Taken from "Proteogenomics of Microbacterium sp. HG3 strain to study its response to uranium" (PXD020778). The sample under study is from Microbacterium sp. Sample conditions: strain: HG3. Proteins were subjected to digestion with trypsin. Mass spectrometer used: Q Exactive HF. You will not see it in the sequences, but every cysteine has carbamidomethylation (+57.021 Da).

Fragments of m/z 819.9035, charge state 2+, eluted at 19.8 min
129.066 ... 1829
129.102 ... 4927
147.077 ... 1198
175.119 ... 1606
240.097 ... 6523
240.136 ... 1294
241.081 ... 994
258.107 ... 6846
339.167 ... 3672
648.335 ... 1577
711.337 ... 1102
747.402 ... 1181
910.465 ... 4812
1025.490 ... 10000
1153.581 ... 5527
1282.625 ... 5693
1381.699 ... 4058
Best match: EQVEKDYVESTGVR
How sure: high, 99%
PTMs: none; Molecular formula: C69H111N19O27; Precursor mass error: +1.7 ppm; Matched intensity: 85%; Order taken from the database: E1-Q2, E9-V13
Peak assignments: y9 = 1025.490, b2 = 258.107, b2-H2O = 240.097, y11 = 1282.625, y10 = 1153.581, y8 = 910.465, y12 = 1381.699, b3-H2O = 339.167, y1 = 175.119, y6 = 648.335, y7 = 747.402, b6-H2O = 711.337, b2-NH3 = 241.081